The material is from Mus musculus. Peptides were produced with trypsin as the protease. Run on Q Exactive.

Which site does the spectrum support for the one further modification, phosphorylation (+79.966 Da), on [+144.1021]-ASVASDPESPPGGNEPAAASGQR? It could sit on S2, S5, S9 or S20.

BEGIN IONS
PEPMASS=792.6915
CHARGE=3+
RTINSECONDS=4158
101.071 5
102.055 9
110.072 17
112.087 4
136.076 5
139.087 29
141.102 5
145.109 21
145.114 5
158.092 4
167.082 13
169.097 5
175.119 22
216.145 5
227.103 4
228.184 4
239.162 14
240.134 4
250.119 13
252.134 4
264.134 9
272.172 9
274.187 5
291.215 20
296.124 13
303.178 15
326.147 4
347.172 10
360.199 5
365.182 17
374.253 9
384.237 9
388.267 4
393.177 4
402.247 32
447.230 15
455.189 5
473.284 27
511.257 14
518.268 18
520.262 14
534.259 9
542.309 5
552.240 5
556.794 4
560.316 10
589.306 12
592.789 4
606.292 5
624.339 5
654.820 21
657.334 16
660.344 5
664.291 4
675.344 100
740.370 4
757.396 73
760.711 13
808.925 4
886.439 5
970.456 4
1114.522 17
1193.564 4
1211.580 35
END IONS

[+144.1021]-ASVASDPES[+79.9663]PPGGNEPAAASGQR, modified at S9. Putting the modification on S9 matches b5 at 560.316 and b6 at 675.344; putting it on S5 does not. Agreement with b3 at 402.247, b4 at 473.284 and b6 at 675.344 is found for S9 but not for S2. There is a fit between y14^2 at 654.820, y8 at 757.396 and y13 at 1211.580 and S9, and none between y14^2 at 654.820, y8 at 757.396 and y13 at 1211.580 and S20.

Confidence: very strong, 99%
Interpreted peaks:
| m/z | ion |
|---|---|
| 101.071 | Imm-Q |
| 102.055 | Imm-E |
| 112.087 | Imm-R-NH3 |
| 141.102 | internal-PA-CO |
| 145.109 | whole tag |
| 158.092 | y1-NH3 |
| 169.097 | internal-PA |
| 175.119 | y1 |
| 216.145 | b1 |
| 227.103 | internal-PE |
| 240.134 | internal-PAA |
| 252.134 | internal-PPG |
| 303.178 | b2 |
| 326.147 | internal-PGGN |
| 360.199 | y3 |
| 374.253 | a3 |
| 384.237 | b3-H2O |
| 402.247 | b3 |
| 447.230 | y4 |
| 455.189 | internal-PGGNE |
| 473.284 | b4 |
| 518.268 | y5 |
| 542.309 | b5-H2O |
| 552.240 | internal-PPGGNE |
| 560.316 | b5 |
| 589.306 | y6 |
| 606.292 | y13^2 |
| 654.820 | y14^2 |
| 657.334 | b6-H2O |
| 660.344 | y7 |
| 675.344 | b6 |
| 740.370 | y8-NH3 |
| 757.396 | y8 |
| 886.439 | y9 |
| 970.456 | b9-H3PO4 |
| 1114.522 | y12 |
| 1193.564 | y13-H2O |
| 1211.580 | y13 |